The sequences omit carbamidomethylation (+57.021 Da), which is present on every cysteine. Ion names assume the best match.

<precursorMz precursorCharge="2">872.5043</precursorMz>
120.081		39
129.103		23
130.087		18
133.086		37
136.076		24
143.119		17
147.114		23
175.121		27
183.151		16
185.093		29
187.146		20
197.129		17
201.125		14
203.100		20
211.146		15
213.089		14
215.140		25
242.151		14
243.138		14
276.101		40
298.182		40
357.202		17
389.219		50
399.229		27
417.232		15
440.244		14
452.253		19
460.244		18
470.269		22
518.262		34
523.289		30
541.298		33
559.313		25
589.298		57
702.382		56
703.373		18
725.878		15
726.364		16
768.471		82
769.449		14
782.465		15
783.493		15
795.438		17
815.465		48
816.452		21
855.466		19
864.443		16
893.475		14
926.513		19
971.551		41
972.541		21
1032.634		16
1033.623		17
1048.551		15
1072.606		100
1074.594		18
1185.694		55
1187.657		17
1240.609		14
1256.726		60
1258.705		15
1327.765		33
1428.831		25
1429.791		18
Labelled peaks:
129.103 y(1)-H2O
130.087 y(1)-NH3
147.114 y(1)
185.093 b(2)-H2O
187.146 TL-CO internal
197.129 TL-H2O internal
201.125 y(2)-NH3
203.100 b(2)
215.140 TL internal
298.182 b(3)-H2O
389.219 y(5)
399.229 b(4)-H2O
417.232 b(4)
470.269 b(5)-H2O
518.262 y(6)
541.298 b(6)-H2O
559.313 b(6)
589.298 y(7)
702.382 y(8)
815.465 y(9)
971.551 y(10)
1072.606 y(11)
1185.694 y(12)
1256.726 y(13)
1327.765 y(14)
1428.831 y(15)
Potential peptides: {"TTLTAAITK(fo)ILAEGGGAK": "90%"}
Chemical formula: C76H134N20O26
Precursor error: +9.3 ppm
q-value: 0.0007
Protein match: Elongation factor Tu, mitochondrial (TUFM, P49411)
Location: 74-91
Observed mass: 1742.994 Da
Order not shown by the fragments: G14-A17

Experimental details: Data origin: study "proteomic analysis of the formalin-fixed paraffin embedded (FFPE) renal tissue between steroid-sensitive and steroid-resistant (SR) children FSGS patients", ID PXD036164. Sampled organism(s): Homo sapiens. Sample details: material: kidney biopsy, formalin-fixed paraffin-embedded; clinical group: focal segmental glomerulosclerosis (children). The protease used was trypsin. Data were collected with HCD fragmentation on Q Exactive HF.